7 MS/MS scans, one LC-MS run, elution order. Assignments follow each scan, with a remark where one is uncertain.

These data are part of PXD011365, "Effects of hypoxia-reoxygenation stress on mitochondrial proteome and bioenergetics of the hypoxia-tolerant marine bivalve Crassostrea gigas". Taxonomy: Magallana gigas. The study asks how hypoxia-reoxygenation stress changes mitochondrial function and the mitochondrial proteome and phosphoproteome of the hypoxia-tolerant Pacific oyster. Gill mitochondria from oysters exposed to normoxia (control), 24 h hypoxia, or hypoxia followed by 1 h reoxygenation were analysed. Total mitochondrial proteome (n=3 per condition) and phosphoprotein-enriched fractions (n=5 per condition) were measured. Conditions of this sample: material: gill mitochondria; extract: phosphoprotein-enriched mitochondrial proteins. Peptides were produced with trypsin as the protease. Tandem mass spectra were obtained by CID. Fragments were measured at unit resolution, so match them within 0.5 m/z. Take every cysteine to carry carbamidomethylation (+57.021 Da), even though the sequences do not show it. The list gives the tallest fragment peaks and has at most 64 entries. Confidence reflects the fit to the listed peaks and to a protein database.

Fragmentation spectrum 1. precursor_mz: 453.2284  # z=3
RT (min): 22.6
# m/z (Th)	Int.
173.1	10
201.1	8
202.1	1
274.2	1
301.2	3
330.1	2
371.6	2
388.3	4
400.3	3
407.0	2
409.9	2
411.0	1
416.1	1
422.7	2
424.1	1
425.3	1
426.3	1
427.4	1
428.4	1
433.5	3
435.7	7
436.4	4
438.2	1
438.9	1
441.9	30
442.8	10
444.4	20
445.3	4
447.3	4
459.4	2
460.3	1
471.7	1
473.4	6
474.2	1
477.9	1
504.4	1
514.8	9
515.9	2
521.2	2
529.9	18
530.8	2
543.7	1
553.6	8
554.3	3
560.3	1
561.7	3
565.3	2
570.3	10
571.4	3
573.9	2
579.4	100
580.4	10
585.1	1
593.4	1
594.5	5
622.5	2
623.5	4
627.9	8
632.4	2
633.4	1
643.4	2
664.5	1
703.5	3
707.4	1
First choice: none found
Precursor neutral mass: 1356.663 Da

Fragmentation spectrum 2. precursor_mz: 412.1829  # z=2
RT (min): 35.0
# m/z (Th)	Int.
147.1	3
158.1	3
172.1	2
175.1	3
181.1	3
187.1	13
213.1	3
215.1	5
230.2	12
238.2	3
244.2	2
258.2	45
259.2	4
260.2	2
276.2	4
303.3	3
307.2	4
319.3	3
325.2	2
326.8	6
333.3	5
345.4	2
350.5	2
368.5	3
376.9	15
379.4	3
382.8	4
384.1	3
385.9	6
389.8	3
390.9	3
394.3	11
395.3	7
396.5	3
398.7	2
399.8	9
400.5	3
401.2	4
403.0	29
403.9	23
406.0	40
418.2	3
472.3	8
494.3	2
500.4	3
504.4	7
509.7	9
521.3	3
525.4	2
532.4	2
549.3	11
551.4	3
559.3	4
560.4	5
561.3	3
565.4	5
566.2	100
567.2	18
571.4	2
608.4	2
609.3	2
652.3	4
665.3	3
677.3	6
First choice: unassigned
Precursor neutral mass: 822.351 Da

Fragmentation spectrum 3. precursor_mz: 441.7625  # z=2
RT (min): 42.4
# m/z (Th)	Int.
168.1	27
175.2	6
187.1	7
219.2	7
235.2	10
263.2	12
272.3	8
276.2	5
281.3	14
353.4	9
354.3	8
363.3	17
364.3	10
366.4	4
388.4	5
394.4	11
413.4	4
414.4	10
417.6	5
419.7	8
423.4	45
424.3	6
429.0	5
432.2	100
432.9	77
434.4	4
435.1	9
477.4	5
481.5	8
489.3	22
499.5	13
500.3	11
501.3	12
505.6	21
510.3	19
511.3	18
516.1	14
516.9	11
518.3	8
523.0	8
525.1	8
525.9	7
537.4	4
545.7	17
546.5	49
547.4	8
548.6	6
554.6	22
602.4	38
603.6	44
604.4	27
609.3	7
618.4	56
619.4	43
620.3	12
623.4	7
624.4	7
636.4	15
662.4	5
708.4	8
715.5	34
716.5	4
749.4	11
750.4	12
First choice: no confident match
Precursor neutral mass: 881.510 Da

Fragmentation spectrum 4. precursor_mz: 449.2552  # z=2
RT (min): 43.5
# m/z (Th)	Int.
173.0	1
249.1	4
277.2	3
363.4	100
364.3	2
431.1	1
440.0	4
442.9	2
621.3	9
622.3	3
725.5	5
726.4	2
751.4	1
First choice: GDPGPTLIK
Confidence: 70%
Close rivals: something unlisted 30%
Precursor neutral mass: 896.496 Da
Assignments: 363.4 y(7)^2+ | 621.3 b(7)-NH3 | 725.5 y(7) | 622.3 b(7)-NH3 isotope | 277.2 y(5)-H2O^2+ | 726.4 y(7) isotope | 173.0 b(2) | 751.4 b(8)

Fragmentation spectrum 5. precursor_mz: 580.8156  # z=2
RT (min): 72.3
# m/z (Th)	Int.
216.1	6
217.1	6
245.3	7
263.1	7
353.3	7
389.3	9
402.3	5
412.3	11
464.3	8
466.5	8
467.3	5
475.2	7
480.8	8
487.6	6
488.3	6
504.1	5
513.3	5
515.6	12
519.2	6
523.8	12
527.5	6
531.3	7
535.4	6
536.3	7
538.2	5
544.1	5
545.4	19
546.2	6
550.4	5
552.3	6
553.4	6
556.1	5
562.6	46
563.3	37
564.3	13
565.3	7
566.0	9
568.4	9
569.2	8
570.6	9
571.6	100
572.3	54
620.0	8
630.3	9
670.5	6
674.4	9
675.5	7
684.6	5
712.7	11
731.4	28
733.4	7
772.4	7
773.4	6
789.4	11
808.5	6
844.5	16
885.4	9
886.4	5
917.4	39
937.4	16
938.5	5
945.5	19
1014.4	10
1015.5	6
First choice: NTTLTDLNIR
Confidence: 95%
Precursor mass error: -2.6 ppm; Share of listed intensity explained: 28%; Precursor neutral mass: 1159.617 Da; Residues the ladder does not order: D6-R10
Assignments: 571.6 p-H2O^2+ | 731.4 y(6) | 945.5 y(8) | 844.5 y(7) | 523.8 y(9)^2+ | 412.3 b(4)-H2O | 630.3 y(5) | 531.3 b(5) | 216.1 b(2) | 513.3 b(5)-H2O

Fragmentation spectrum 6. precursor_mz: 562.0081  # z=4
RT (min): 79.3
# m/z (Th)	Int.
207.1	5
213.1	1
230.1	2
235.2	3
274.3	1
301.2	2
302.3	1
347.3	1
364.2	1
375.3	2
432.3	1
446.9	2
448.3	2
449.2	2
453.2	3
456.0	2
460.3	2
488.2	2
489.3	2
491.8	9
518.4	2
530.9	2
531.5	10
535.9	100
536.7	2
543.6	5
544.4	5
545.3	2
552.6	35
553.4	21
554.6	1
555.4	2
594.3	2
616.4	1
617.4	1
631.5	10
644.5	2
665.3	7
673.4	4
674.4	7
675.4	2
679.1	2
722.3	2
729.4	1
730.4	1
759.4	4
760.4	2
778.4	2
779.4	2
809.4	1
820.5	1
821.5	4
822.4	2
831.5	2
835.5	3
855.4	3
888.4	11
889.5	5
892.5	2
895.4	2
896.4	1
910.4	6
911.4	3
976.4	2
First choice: not identified
Precursor neutral mass: 2244.003 Da

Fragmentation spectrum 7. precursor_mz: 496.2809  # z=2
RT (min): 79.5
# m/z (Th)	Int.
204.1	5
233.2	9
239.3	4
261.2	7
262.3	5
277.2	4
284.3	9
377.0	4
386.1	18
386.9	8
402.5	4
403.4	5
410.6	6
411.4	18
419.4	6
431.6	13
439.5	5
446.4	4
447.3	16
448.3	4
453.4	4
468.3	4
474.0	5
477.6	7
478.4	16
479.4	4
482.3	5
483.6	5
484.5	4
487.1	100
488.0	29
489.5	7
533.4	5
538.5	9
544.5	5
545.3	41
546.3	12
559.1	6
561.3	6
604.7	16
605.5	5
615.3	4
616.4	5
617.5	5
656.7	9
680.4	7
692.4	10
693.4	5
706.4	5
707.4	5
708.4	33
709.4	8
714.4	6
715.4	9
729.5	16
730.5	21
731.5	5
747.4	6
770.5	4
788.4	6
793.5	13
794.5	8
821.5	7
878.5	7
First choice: LYGIVANGGK
Confidence: 75%
Close rivals: something unlisted 25%
Precursor neutral mass: 990.547 Da
Assignments: 487.1 p-H2O^2+ | 545.3 y(6) | 447.3 b(4) | 715.4 y(8) | 878.5 y(9) | 261.2 y(3) | 714.4 b(7)-NH3 | 788.4 b(8) | 204.1 y(2) | 617.5 b(6) | 448.3 b(4) isotope | 277.2 b(2) | 770.5 b(8)-H2O